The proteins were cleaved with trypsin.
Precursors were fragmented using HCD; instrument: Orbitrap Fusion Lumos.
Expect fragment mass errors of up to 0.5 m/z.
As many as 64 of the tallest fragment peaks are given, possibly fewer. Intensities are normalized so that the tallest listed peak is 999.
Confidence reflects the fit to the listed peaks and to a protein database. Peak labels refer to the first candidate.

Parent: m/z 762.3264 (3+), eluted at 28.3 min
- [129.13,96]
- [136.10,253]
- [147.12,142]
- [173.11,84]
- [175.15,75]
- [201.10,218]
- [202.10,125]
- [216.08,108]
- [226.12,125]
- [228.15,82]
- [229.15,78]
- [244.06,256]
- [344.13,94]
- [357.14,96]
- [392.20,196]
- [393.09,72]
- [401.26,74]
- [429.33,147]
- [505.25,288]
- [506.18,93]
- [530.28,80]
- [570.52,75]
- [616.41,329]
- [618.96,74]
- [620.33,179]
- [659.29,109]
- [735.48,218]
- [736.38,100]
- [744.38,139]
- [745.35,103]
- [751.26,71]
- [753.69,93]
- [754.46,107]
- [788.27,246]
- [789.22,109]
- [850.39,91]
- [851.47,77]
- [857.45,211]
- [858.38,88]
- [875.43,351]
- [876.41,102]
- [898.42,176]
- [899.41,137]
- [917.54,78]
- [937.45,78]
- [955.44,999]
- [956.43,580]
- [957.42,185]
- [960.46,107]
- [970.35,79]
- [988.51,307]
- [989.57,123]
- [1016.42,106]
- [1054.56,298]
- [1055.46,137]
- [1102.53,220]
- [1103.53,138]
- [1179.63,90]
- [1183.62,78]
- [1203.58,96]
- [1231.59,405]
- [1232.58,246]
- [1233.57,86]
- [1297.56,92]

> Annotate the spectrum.
y9 955.44
y9 isotope 956.43
b10 1231.59
b7 875.43
b10^2 616.41
b8 988.51
y10 1054.56
y5 505.25
Y immonium 136.10
b10 isotope 1232.58
b6 788.27
b9 1102.53
y7 735.48
b3^2 201.10
b7-H2O 857.45
y4 392.20
y6 620.33
y8 898.42
b9 isotope 1103.53
y10 isotope 1055.46
b8 isotope 989.57
b6 isotope 789.22
b5 659.29
a8 960.46
b7 isotope 876.41
y7 isotope 736.38
a1 129.13
y5 isotope 506.18
y12 1297.56
b4 530.28
b8-H2O 970.35
y9-H2O 937.45
y11 1183.62
y1 175.15
b3 401.26
y4 isotope 393.09

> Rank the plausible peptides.
REDEEESLNEVGYDDIGGCR
Confidence in the match: 99%
Lower-ranked matches: none found

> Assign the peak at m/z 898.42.
The peak at m/z 898.42 is y8: the last 8 residues (YDDIGGCR), charge 1+.

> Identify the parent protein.
Transitional endoplasmic reticulum ATPase (Vcp, Q01853), residues 191 to 210.

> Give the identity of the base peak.
The peak at m/z 955.44 is assigned to y9, which represents the last 9 residues (GYDDIGGCR), charge 1+.